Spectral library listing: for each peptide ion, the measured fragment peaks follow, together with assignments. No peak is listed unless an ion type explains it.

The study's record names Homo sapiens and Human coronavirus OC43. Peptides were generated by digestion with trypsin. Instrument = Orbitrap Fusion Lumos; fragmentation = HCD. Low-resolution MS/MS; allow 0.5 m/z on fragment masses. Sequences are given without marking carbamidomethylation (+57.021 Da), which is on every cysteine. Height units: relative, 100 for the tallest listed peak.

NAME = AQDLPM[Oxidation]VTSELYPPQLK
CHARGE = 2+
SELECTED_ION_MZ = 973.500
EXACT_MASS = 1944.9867
# mass	rel_int [%]	Annotation
183.1	6	b(2)-NH3
200.2	13	b(2)
260.2	6	y(2)
298.1	7	b(3)-NH3
315.1	43	b(3)
400.2	9	a(4)
428.2	6	b(4)
485.2	7	y(4)
564.4	6	y(5)-H2O
582.3	100	y(5)
583.2	16	y(5)+i
745.4	10	y(6)
746.4	6	y(6)+i
760.0	34	y(13)^2
858.4	12	y(7)
1175.5	16	y(10)
1176.4	11	y(10)+i
1274.6	8	y(11)
1518.9	26	y(13)
1519.9	13	y(13)+i
Conf.: 99%

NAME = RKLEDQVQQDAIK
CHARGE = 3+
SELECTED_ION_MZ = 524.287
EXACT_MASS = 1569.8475
# mass	rel_int [%]	Annotation
147.1	62	y(1)
260.2	22	y(2)
321.7	34	b(5)^2
398.3	13	b(3)
426.4	31	b(7)-H2O^2
435.5	22	b(7)^2
446.3	14	y(4)
499.5	17	b(8)^2
527.3	20	b(4)
574.3	25	y(5)
587.3	14	y(10)^2
620.9	20	b(10)^2
642.3	29	b(5)
643.3	14	b(5)+i
656.4	23	b(11)^2
702.5	100	y(6)
770.3	37	b(6)
771.4	14	b(6)+i
801.4	47	y(7)
802.4	16	y(7)+i
Conf.: 99%

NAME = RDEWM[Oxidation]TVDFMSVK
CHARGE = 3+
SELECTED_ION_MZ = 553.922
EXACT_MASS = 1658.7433
# mass	rel_int [%]	Annotation
147.1	25	y(1)
201.2	29	b(3)^2
367.8	21	b(5)^2
373.1	27	a(3)
401.2	31	b(3)
587.2	53	b(4)
611.3	26	y(5)
726.2	100	y(6)
727.3	30	y(6)+i
734.3	30	b(5)
752.3	26	y(12)^2
825.3	22	y(7)
926.4	25	y(8)
Conf.: 99%